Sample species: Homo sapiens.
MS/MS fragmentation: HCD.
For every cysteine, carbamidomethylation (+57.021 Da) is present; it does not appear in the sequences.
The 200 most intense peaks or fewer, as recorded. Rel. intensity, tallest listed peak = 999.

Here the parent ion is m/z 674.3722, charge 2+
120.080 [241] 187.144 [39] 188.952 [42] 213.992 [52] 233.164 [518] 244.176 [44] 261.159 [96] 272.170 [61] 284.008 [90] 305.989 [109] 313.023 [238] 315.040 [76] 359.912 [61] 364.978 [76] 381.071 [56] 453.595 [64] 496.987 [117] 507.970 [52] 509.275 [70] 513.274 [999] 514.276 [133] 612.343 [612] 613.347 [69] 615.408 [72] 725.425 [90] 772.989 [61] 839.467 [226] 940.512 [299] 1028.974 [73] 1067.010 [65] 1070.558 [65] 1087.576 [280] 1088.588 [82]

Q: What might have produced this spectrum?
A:
* FIFTNLVPGSPR - 99%

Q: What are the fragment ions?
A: 513.27 y5; 612.34 y6; 233.16 a2; 940.51 y9; 1087.58 y10; 120.08 imm F; 839.47 y8; 514.28 y5 isotope; 261.16 b2; 725.43 y7; 1088.59 y10 isotope; 509.28 b4; 613.35 y6 isotope; 1070.56 y10-NH3; 272.17 y2

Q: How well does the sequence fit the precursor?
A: The calculated value is m/z 674.3746, and the resulting error is -3.6 ppm.